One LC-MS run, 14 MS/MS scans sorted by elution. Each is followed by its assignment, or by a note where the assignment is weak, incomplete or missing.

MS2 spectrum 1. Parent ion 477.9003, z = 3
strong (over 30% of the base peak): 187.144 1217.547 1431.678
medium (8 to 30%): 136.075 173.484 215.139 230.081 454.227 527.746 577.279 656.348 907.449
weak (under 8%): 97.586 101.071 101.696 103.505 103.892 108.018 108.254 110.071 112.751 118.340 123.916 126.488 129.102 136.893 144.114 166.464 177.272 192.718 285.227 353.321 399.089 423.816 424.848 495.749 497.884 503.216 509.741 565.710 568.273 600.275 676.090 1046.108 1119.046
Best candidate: TLYM[Oxidation]GGHGSRHSL (high, 90%)
Matched intensity: 69%
Bond coverage: 4 of 12
Protein: Prolow-density lipoprotein receptor-related protein 1 (LRP1, Q07954)
Protein's organism: Homo sapiens
Assigned peaks: 110.071 -> imm(H); 136.075 -> imm(Y); 187.144 -> a2; 215.139 -> b2; 454.227 -> y9++; 495.749 -> y10-CH4SO++; 527.746 -> y10++; 600.275 -> y11-H2O++; 656.348 -> y6; 907.449 -> y9; 1217.547 -> y11; 1431.678 -> precursor

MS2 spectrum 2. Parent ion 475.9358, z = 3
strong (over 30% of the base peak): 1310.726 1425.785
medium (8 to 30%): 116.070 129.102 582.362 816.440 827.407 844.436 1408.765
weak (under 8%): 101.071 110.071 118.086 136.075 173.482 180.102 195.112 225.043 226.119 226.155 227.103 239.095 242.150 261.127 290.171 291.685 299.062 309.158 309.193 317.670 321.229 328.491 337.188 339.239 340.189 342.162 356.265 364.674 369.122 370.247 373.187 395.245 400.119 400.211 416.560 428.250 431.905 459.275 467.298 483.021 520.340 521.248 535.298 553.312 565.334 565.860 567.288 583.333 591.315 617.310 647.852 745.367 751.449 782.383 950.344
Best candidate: LM[Oxidation]NKNQVPKLQP (very high, 99%)
Matched intensity: 76%
Bond coverage: 6 of 11
Protein: Eukaryotic translation initiation factor 4 gamma 2 (EIF4G2, P78344)
Protein's organism: Homo sapiens
Assigned peaks: 101.071 -> imm(Q); 116.070 -> y1; 226.119 -> y2-H2O; 226.155 -> int. PK; 227.103 -> y2-NH3; 242.150 -> int. LQ; 261.127 -> b2; 291.685 -> y5++; 309.158 -> b5++; 339.239 -> int. PKL; 340.189 -> y3-NH3; 364.674 -> b6-NH3++; 370.247 -> int. KLQ; 373.187 -> b6++; 467.298 -> y4-H2O; 535.298 -> b9++; 553.312 -> b5-CH4SO; 565.334 -> y5-NH3; 582.362 -> y5; 617.310 -> b5; 745.367 -> b6; 816.440 -> a7; 827.407 -> b7-NH3; 844.436 -> b7; 1310.726 -> b11; 1425.785 -> precursor

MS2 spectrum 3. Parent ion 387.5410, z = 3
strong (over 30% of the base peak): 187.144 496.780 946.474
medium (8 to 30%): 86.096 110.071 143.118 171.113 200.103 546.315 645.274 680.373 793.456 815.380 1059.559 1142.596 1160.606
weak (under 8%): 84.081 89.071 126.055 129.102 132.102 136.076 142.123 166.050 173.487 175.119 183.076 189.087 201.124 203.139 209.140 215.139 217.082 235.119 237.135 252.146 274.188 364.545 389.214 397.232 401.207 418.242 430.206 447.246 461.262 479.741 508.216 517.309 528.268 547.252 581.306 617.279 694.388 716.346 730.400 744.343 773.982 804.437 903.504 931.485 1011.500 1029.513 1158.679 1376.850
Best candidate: TLSEGPHHVAL (very high, 99%)
Matched intensity: 35%
Bond coverage: 6 of 10
Protein: Dynamin-like GTPase OPA1, mitochondrial (OPA1, O60313)
Protein's organism: Homo sapiens
Assigned peaks: 86.096 -> imm(L/I); 110.071 -> imm(H); 132.102 -> y1; 187.144 -> a2; 203.139 -> y2; 215.139 -> b2; 430.206 -> b8++; 479.741 -> b9++; 730.400 -> y7; 946.474 -> y9; 1011.500 -> b10-H2O; 1029.513 -> b10; 1059.559 -> y10; 1160.606 -> precursor
Looks chimeric with: AVAQLYKDRV/3 at m/z 388.22, with 171.113 -> b2; 274.188 -> y2; 389.214 -> y3; 517.309 -> y4; 680.373 -> y5; 793.456 -> y6

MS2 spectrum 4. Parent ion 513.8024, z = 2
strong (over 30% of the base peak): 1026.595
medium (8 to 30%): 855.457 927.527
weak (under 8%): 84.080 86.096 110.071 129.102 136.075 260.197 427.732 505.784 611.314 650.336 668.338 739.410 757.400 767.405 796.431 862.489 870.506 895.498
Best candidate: VGPDRLEKL (very high, 99%)
Matched intensity: 77%
Bond coverage: 4 of 8
Protein: Eukaryotic translation initiation factor 3 subunit B (EIF3B, P55884)
Protein's organism: Homo sapiens
Assigned peaks: 84.080 -> imm(K-NH3); 86.096 -> imm(L/I); 129.102 -> a2; 260.197 -> y2; 739.410 -> a7; 767.405 -> b7; 870.506 -> y7; 895.498 -> b8; 927.527 -> y8; 1026.595 -> precursor

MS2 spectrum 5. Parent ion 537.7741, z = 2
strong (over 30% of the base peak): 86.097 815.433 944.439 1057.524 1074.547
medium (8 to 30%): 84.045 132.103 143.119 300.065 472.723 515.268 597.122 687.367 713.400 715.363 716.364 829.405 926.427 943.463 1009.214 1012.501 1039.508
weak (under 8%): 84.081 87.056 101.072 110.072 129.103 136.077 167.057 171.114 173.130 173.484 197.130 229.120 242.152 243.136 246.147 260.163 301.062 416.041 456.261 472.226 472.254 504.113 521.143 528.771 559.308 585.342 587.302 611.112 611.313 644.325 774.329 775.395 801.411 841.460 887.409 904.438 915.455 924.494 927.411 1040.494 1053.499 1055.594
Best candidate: GLERMGANNL (very high, 99%)
Matched intensity: 45%
Bond coverage: 8 of 9
Protein: Heterogeneous nuclear ribonucleoprotein M (HNRNPM, P52272)
Protein's organism: Homo sapiens
Assigned peaks: 84.045 -> imm(E-H2O); 86.097 -> imm(L/I); 87.056 -> imm(N); 132.103 -> y1; 143.119 -> a2; 171.114 -> b2; 229.120 -> y2-NH3; 246.147 -> y2; 456.261 -> b4; 472.226 -> b9++; 528.771 -> precursor-H2O++; 559.308 -> a5; 587.302 -> b5; 644.325 -> b6; 687.367 -> a7; 715.363 -> b7; 775.395 -> y7; 801.411 -> a8; 829.405 -> b8; 887.409 -> y8-NH3; 904.438 -> y8; 926.427 -> b9-NH3; 1074.547 -> precursor

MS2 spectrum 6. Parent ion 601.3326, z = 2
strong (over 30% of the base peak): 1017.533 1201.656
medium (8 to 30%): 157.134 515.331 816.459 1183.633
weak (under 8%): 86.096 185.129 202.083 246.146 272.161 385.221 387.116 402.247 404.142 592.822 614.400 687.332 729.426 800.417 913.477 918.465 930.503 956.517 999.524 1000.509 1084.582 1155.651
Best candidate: ALSNSDVIRQV (very high, 99%)
Matched intensity: 94%
Bond coverage: 9 of 10
Protein: Ubiquitin carboxyl-terminal hydrolase isozyme L5 (UCHL5, Q9Y5K5)
Protein's organism: Homo sapiens
Assigned peaks: 86.096 -> imm(L/I); 157.134 -> a2; 185.129 -> b2; 202.083 -> int. SN; 246.146 -> y2; 272.161 -> b3; 385.221 -> y3-NH3; 402.247 -> y3; 404.142 -> int. SNSD; 515.331 -> y4; 592.822 -> precursor-NH3++; 614.400 -> y5; 687.332 -> b7; 729.426 -> y6; 800.417 -> b8; 816.459 -> y7; 913.477 -> y8-NH3; 930.503 -> y8; 956.517 -> b9; 999.524 -> y9-H2O; 1000.509 -> y9-NH3; 1017.533 -> y9; 1084.582 -> b10; 1201.656 -> precursor

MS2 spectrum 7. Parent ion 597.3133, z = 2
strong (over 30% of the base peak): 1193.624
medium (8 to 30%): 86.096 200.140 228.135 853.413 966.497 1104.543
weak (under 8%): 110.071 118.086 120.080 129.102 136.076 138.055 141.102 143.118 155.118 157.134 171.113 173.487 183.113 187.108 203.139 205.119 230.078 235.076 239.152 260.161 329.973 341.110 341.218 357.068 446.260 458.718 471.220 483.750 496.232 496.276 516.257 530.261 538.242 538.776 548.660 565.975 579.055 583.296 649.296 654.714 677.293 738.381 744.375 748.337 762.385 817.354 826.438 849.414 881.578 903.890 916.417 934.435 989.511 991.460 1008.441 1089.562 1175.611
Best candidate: NIIDNQKYSV (very high, 99%)
Matched intensity: 68%
Bond coverage: 7 of 9
Protein: Kinetochore protein NDC80 homolog (NDC80, O14777)
Protein's organism: Homo sapiens
Assigned peaks: 86.096 -> imm(L/I); 118.086 -> y1; 136.076 -> imm(Y); 187.108 -> y2-H2O; 200.140 -> a2; 205.119 -> y2; 228.135 -> b2; 341.218 -> b3; 471.220 -> int. IDNQ; 483.750 -> y8++; 496.276 -> y4; 530.261 -> b9-NH3++; 538.776 -> b9++; 738.381 -> y6; 826.438 -> b7; 853.413 -> y7; 966.497 -> y8; 989.511 -> b8; 1193.624 -> precursor

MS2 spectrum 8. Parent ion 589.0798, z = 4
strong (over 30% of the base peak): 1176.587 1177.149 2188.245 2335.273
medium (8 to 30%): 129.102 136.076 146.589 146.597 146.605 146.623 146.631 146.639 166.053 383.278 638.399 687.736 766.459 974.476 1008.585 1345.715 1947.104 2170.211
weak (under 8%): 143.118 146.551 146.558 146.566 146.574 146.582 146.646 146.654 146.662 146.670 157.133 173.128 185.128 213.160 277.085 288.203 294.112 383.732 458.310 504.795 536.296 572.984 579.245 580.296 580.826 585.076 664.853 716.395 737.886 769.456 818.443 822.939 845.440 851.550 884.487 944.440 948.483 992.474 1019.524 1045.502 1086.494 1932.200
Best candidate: RLLPTGAGLEPKSAQDKALLQM[Oxidation] (high, 90%)
Matched intensity: 38%
Bond coverage: 9 of 21
Protein: Anion exchange protein 2 (SLC4A2, P04920)
Protein's organism: Homo sapiens
Assigned peaks: 166.053 -> y1; 277.085 -> y2-NH3; 294.112 -> y2; 383.278 -> b3; 383.732 -> b8++; 504.795 -> b10++; 638.399 -> b6; 664.853 -> y12-NH3++; 737.886 -> y13++; 766.459 -> b8; 822.939 -> y15++; 1008.585 -> b10; 1177.149 -> precursor++; 1345.715 -> y12; 1947.104 -> b19; 2188.245 -> b21

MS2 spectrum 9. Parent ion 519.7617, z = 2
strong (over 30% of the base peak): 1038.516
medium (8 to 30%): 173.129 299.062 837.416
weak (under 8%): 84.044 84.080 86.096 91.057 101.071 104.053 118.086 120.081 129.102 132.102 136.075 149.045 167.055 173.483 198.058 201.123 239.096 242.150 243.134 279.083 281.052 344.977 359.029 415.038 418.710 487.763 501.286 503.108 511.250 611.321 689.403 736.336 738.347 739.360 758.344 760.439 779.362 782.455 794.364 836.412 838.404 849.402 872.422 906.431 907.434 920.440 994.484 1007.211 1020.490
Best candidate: M[Oxidation]MAGMKIQL (low, 50%) / MM[Oxidation]AGMKIQL (very low, 35%)
Protein: Neurotensin/neuromedin N (NTS, P30990)
Protein's organism: Homo sapiens
Assigned peaks, taking the likeliest candidate: 84.044 -> imm(Q-NH3); 84.080 -> imm(K-NH3); 86.096 -> imm(L/I); 101.071 -> imm(Q); 104.053 -> imm(M); 132.102 -> y1; 242.150 -> y2-H2O; 243.134 -> y2-NH3; 279.083 -> b2; 487.763 -> precursor-CH4SO++; 511.250 -> precursor-NH3++; 689.403 -> y6; 760.439 -> y7; 779.362 -> b7; 1038.516 -> precursor

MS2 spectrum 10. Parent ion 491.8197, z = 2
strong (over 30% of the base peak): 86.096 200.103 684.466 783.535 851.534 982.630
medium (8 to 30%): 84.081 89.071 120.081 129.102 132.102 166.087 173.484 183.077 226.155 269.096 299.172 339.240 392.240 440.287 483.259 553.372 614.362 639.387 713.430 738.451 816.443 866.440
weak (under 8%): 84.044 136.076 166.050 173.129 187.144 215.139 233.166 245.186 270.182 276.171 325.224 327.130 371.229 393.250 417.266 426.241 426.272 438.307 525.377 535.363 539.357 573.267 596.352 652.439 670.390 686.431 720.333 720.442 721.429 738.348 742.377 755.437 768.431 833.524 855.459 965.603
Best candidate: AQVPKITLI (very high, 98%)
Matched intensity: 65%
Bond coverage: 4 of 8
Protein: Methylcrotonoyl-CoA carboxylase beta chain, mitochondrial (MCCC2, Q9HCC0)
Protein's organism: Homo sapiens
Assigned peaks: 84.044 -> imm(Q-NH3); 84.081 -> imm(K-NH3); 86.096 -> imm(L/I); 132.102 -> y1; 183.077 -> b2-NH3; 187.144 -> int. IT-CO; 200.103 -> b2; 215.139 -> int. IT; 226.155 -> int. PK; 245.186 -> y2; 299.172 -> b3; 325.224 -> int. VPK; 339.240 -> int. PKI; 417.266 -> b8-H2O++; 426.272 -> b8++; 438.307 -> int. VPKI; 440.287 -> int. PKIT; 553.372 -> int. PKITL; 684.466 -> y6; 720.442 -> b7-H2O; 721.429 -> b7-NH3; 738.451 -> b7; 783.535 -> y7; 833.524 -> b8-H2O; 851.534 -> b8; 982.630 -> precursor

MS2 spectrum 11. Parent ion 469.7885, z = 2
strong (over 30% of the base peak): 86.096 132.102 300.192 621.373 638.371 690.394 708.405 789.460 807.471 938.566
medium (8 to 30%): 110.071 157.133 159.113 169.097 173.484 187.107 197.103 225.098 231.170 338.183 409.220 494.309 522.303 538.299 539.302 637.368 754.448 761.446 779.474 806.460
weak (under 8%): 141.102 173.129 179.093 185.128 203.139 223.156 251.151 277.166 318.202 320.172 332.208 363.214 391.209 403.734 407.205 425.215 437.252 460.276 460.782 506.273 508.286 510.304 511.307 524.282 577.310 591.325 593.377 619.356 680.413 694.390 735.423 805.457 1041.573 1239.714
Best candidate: ALSHLVSVL (very high, 99%)
Matched intensity: 78%
Bond coverage: 6 of 8
Protein: Proton-coupled zinc antiporter SLC30A5 (SLC30A5, Q8TAD4)
Protein's organism: Homo sapiens
Assigned peaks: 86.096 -> imm(L/I); 110.071 -> imm(H); 132.102 -> y1; 157.133 -> a2; 159.113 -> int. VS-CO; 169.097 -> int. VS-H2O; 185.128 -> b2; 187.107 -> int. VS; 197.103 -> int. SH-CO; 223.156 -> int. HL-CO; 225.098 -> int. SH; 231.170 -> y2; 251.151 -> int. HL; 300.192 -> y3-H2O; 318.202 -> y3; 320.172 -> int. LSH-H2O; 338.183 -> int. LSH; 391.209 -> b4-H2O; 409.220 -> b4; 437.252 -> int. SHLV; 460.782 -> precursor-H2O++; 494.309 -> a5; 522.303 -> b5; 593.377 -> a6; 621.373 -> b6; 680.413 -> a7; 690.394 -> b7-H2O; 708.405 -> b7; 754.448 -> y7; 779.474 -> a8; 789.460 -> b8-H2O; 807.471 -> b8; 938.566 -> precursor

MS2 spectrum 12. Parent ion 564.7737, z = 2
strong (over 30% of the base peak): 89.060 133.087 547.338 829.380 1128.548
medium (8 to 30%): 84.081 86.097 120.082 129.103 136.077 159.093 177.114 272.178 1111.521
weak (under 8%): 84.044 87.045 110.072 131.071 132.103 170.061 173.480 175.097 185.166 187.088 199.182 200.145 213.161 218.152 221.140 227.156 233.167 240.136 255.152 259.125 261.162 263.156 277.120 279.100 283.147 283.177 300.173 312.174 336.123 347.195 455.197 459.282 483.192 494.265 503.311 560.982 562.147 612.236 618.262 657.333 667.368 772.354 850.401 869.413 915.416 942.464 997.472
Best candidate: WIGDYFEKA (very high, 99%)
Matched intensity: 45%
Bond coverage: 7 of 8
Protein: Cytoplasmic dynein 2 heavy chain 1 (DYNC2H1, Q8NCM8)
Protein's organism: Homo sapiens
Assigned peaks: 84.044 -> imm(E-H2O); 84.081 -> imm(K-NH3); 86.097 -> imm(L/I); 120.082 -> imm(F); 136.077 -> imm(Y); 159.093 -> imm(W); 218.152 -> y2; 272.178 -> a2; 300.173 -> b2; 336.123 -> int. GDY; 347.195 -> y3; 483.192 -> int. GDYF; 494.265 -> y4; 657.333 -> y5; 772.354 -> y6; 829.380 -> y7; 942.464 -> y8; 1128.548 -> precursor

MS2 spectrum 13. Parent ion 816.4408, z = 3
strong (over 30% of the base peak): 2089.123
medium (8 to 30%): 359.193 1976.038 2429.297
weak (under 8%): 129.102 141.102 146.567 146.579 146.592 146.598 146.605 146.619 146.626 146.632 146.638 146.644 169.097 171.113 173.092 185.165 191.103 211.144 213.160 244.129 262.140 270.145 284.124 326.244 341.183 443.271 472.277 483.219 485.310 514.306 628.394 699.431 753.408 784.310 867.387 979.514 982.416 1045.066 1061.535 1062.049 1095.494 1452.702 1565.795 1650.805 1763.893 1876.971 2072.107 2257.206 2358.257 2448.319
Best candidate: VLLPTPGEAQDADLKDVNVIPATA (high, 90%)
Matched intensity: 74%
Bond coverage: 8 of 23
Protein: IgG receptor FcRn large subunit p51 (FCGRT, P55899)
Protein's organism: Homo sapiens
Assigned peaks: 141.102 -> int. PA-CO; 169.097 -> int. PA; 173.092 -> y2-H2O; 185.165 -> a2; 191.103 -> y2; 211.144 -> int. LP; 213.160 -> b2; 244.129 -> y3-H2O; 262.140 -> y3; 270.145 -> int. PAT; 284.124 -> int. PGE; 326.244 -> b3; 341.183 -> y4-H2O; 359.193 -> y4; 472.277 -> y5; 483.219 -> int. PGEAQ; 979.514 -> b19-H2O++; 1045.066 -> b20++; 1061.535 -> y21++; 1876.971 -> b18; 1976.038 -> b19; 2072.107 -> b20-NH3; 2089.123 -> b20; 2257.206 -> b22; 2358.257 -> b23

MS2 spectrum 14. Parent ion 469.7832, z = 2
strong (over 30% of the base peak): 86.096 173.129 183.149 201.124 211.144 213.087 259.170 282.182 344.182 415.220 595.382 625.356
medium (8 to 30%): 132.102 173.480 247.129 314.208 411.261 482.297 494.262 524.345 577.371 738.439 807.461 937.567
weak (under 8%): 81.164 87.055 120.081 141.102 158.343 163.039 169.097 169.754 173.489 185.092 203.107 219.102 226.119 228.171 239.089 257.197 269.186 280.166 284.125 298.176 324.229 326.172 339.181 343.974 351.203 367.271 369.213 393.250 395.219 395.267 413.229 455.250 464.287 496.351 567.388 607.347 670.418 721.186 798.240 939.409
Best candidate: SLLPIAPDL (very high, 99%)
Matched intensity: 79%
Bond coverage: 7 of 8
Protein: G patch domain-containing protein 8 (GPATCH8, Q9UKJ3)
Protein's organism: Homo sapiens
Assigned peaks: 86.096 -> imm(L/I); 132.102 -> y1; 141.102 -> int. AP-CO; 169.097 -> int. AP; 173.129 -> a2; 183.149 -> int. LP-CO; 185.092 -> int. PD-CO; 201.124 -> b2; 211.144 -> int. LP; 213.087 -> int. PD; 247.129 -> y2; 282.182 -> int. PIA; 284.125 -> int. APD; 314.208 -> b3; 324.229 -> int. LLP; 326.172 -> y3-H2O; 344.182 -> y3; 393.250 -> b4-H2O; 395.267 -> int. LPIA; 411.261 -> b4; 415.220 -> y4; 494.262 -> int. PIAPD; 496.351 -> a5; 524.345 -> b5; 567.388 -> a6; 577.371 -> b6-H2O; 595.382 -> b6; 607.347 -> y6-H2O; 625.356 -> y6; 738.439 -> y7; 807.461 -> b8

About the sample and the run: The sample material stems from Homo sapiens. Recorded for this sample: run type: fraction series; strain: SK-N-MC expressing HLA-A*02:01; material: cells; health: Ewing sarcoma; treatment: untreated; extract: HLA class I peptides (bb7.2 immunoprecipitation); fraction: 6. The peptides were measured without protease digestion. The peptides were measured on Orbitrap Fusion.